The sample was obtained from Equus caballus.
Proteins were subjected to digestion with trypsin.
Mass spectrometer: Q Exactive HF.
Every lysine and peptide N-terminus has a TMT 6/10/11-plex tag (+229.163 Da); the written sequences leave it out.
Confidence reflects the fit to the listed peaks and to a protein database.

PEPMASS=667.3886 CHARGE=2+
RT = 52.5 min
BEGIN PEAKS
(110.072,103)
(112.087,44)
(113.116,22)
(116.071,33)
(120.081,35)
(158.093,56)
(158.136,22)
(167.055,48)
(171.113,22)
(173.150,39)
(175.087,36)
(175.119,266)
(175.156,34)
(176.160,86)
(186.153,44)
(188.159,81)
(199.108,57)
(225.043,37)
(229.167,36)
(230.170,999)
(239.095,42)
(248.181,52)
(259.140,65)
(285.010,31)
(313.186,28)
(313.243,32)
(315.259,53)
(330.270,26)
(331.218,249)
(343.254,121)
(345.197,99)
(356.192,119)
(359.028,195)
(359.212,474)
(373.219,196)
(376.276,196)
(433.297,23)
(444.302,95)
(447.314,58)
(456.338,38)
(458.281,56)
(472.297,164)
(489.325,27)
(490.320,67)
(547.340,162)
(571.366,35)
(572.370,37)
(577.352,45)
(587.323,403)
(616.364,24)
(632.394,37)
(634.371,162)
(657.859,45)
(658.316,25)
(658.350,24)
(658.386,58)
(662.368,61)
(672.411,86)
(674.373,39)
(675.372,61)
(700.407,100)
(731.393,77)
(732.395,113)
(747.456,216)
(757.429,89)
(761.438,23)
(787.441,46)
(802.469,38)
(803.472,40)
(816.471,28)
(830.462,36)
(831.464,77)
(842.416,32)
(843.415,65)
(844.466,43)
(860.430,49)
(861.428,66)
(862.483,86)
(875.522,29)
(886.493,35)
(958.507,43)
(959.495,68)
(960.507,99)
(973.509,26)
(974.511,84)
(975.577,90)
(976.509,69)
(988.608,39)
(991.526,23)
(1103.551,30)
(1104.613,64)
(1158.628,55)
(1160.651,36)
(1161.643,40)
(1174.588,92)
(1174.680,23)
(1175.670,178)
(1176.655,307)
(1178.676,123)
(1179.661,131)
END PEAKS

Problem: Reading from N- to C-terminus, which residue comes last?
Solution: The residue is lysine (K).

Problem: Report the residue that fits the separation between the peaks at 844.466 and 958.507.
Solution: Subtraction gives 114.041, which matches the residue mass of asparagine (N) (114.043).

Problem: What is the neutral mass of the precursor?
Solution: 1332.763 Da, calculated as (m/z − 1.00728) × 2.

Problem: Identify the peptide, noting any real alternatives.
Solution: ELDLGSNK (99%)

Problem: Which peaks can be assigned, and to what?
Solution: y1 376.276, y2 490.320, y3 577.352, y4 634.371, y5 747.456, y6 862.483, y7 975.577, b1 359.212, b2 472.297, b3 587.323, b4 700.407, b5 757.429, b6 844.466, b7 958.507, y4-H2O 616.364, a1 331.218, a2 444.302, a4 672.411, a6 816.471, prec-H2O^2 658.386, whole tag 230.170

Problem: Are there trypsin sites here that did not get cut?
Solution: No site was missed.

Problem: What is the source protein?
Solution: Relaxin receptor 1 (RXFP1, A0A3Q2HT09), residues 307 to 314; number of other genes with the same peptide: 1.